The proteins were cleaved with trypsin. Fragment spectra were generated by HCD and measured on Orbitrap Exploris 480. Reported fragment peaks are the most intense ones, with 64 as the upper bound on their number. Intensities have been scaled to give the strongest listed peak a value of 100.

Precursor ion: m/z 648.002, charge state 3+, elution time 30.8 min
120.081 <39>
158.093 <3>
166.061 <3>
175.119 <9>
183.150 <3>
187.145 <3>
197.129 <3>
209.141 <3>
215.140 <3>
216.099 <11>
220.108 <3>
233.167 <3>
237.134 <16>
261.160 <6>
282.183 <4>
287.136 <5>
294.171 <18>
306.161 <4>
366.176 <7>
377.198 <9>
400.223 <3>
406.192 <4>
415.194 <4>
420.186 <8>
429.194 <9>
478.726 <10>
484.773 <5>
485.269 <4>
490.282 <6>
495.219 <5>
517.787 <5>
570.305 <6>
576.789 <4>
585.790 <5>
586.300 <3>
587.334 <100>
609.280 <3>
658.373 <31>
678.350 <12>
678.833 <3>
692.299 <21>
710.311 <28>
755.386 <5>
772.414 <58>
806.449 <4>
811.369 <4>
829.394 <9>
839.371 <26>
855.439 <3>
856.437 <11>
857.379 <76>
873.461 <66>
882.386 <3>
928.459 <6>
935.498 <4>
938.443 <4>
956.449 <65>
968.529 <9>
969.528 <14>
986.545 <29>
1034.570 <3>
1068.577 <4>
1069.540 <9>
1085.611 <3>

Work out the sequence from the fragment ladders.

Precursor record: m/z 648.002 | charge 3+ | neutral mass 1940.984 Da.

y ions: C-terminus first, starting mass water plus a proton (19.018):
y1 175.119: +156.101 = R
y2 306.161: +131.042 = M
y3 377.198: +71.037 = A
y4 490.282: +113.084 = L/I
y5 587.334: +97.052 = P
y6 658.373: +71.039 = A
y7 772.414: +114.041 = N
y8 873.461: +101.047 = T
y9 986.545: +113.084 = L/I
y10 1085.611: +99.066 = V
Between the last y ion and the whole peptide (MH+): 856.38 = a gap of unknown composition

The b ions, taken from the N-terminus, build up from a proton (1.007):
b2 237.134: +236.127 = maybe H + V; order not shown
b3 366.176: +129.042 = E
b4 495.219: +129.043 = E
b ion 710.311: +215.092 = maybe N + T, or Q + S; order not shown
b ion 857.379: +147.068 = F
b ion 956.449: +99.070 = V
b ion 1069.540: +113.091 = L/I

Putting the steps together: [gap 236.127]EE[gap 215.092]FVLTNAPLAMR. This is not a full sequence. L is written for L/I.

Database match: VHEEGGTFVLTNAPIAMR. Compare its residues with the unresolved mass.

236.127 Da is VH, whose residues add up to 236.127.
215.092 Da is GGT, whose residues add up to 215.091.
Peptide mass: 1940.978 Da (calculated).

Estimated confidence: 0.99
Fragment ions:
175.119 y1
306.161 y2
377.198 y3
490.282 y4
587.334 y5
294.171 y5^2
658.373 y6
772.414 y7
873.461 y8
986.545 y9
1085.611 y10
237.134 b2
366.176 b3
495.219 b4
710.311 b7
857.379 b8
429.194 b8^2
956.449 b9
478.726 b9^2
1069.540 b10
585.790 b11^2
158.093 y1-NH3
570.305 y5-NH3
755.386 y7-NH3
856.437 y8-NH3
968.529 y9-H2O
969.528 y9-NH3
484.773 y9-H2O^2
485.269 y9-NH3^2
1068.577 y10-NH3
692.299 b7-H2O
839.371 b8-H2O
420.186 b8-H2O^2
938.443 b9-H2O
576.789 b11-H2O^2
209.141 a2
928.459 a9
187.145 internal-LT-CO
197.129 internal-LT-H2O
215.140 internal-LT
216.099 internal-TN
282.183 internal-API
287.136 internal-TNA
400.223 internal-LTNA
120.081 Imm-F